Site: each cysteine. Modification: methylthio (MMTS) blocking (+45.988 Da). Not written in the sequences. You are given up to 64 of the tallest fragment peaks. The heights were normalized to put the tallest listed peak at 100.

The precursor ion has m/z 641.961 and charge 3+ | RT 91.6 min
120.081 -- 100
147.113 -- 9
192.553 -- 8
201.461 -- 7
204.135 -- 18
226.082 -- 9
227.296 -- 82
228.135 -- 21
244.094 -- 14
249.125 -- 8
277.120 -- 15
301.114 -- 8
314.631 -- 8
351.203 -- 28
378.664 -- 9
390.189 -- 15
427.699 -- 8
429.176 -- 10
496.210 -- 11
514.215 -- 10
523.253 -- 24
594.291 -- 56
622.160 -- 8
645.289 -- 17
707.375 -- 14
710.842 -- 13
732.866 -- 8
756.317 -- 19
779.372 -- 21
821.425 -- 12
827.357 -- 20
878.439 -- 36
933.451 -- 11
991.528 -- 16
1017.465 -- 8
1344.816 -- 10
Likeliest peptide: SPEEANQAFENIAGDFGK
Reliability: 99%
Competing matches: nothing close
Explained intensity: 56%; Observed mass: 1922.861 Da; Order not shown by the fragments: S1-A5, N6-Q7, F9-E10, G14-D15
What each peak is:
- 120.081: imm F
- 147.113: y(1)+
- 204.135: y(2)+
- 226.082: internal EN-H2O
- 228.135: internal NI
- 244.094: internal EN
- 249.125: internal FE-CO
- 277.120: internal FE
- 351.203: y(3)+
- 496.210: b(5)-H2O+
- 514.215: b(5)+
- 523.253: y(5)+
- 594.291: y(6)+
- 707.375: y(7)+
- 756.317: b(7)+
- 821.425: y(8)+
- 827.357: b(8)+

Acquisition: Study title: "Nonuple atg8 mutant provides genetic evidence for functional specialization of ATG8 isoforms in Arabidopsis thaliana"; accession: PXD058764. Species: Arabidopsis thaliana. The sample: strain: Col-0; material: seedlings, 7-day-old; extract: streptavidin pull-down of biotinylated proteins, on-bead trypsin digest. Digestion was done with trypsin. Tandem mass spectra were obtained on Orbitrap Exploris 480 by means of HCD fragmentation.